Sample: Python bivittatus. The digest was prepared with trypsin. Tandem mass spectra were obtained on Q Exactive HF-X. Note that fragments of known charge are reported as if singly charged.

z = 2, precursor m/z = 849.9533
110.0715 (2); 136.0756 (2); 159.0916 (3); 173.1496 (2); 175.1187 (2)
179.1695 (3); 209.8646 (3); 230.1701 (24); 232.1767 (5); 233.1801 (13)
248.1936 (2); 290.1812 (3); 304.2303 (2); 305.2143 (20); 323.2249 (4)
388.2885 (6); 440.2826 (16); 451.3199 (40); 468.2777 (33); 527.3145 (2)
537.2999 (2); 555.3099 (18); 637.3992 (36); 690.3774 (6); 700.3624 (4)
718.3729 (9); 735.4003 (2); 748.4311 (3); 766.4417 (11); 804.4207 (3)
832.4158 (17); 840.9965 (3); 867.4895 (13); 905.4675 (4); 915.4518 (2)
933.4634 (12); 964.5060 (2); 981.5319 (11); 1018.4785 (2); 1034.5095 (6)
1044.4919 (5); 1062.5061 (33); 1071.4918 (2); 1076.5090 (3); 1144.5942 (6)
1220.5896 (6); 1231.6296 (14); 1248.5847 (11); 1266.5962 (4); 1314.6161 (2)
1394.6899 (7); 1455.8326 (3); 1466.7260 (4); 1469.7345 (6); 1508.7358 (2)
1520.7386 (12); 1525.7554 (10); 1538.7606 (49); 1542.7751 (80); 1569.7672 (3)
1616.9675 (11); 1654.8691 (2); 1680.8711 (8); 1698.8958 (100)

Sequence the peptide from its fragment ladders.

A neutral mass of 1697.892 Da follows from the precursor at m/z 849.9533 with charge 2+.

y series, C-terminal residue first, counted from water plus a proton (19.018):
y1 451.3199: +432.3021 = K(+304.21)
y2 637.3992: +186.0793 = W
y3 766.4417: +129.0425 = E
y4 867.4895: +101.0478 = T
y5 981.5319: +114.0424 = N
y6 1144.5942: +163.0623 = Y
y7 1231.6296: +87.0354 = S
Gap from the last y ion to MH+: 467.27 = Y with the terminal +304.21

Reading from the N-terminal end, the b series starts at a proton (1.007):
b1 468.2777: +467.2704 = Y with the terminal +304.21
b2 555.3099: +87.0322 = S
b3 718.3729: +163.0630 = Y
b4 832.4158: +114.0429 = N
b5 933.4634: +101.0476 = T
b6 1062.5061: +129.0427 = E
b7 1248.5847: +186.0786 = W
How far from the last b ion to MH+ minus water? 432.30 = K(+304.21)

Matched to [TMTpro]-YSYNTEWK[TMTpro], 1697.891 Da calc.

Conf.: 0.99
Peak assignments: 451.3199 y1 +K[TMTpro], 637.3992 y2 +W, 766.4417 y3 +E, 867.4895 y4 +T, 981.5319 y5 +N, 1144.5942 y6 +Y, 1231.6296 y7 +S, 468.2777 b1 +[TMTpro]-Y, 555.3099 b2 +S, 718.3729 b3 +Y, 832.4158 b4 +N, 933.4634 b5 +T, 1062.5061 b6 +E, 1248.5847 b7 +W, 748.4311 y3-H2O, 964.5060 y5-NH3, 537.2999 b2-H2O, 700.3624 b3-H2O, 915.4518 b5-H2O, 1044.4919 b6-H2O, 440.2826 a1, 527.3145 a2, 690.3774 a3, 804.4207 a4, 905.4675 a5, 1034.5095 a6, 1220.5896 a7, 1698.8958 precursor, 136.0756 immonium Y, 159.0916 immonium W, 305.2143 cleaved tag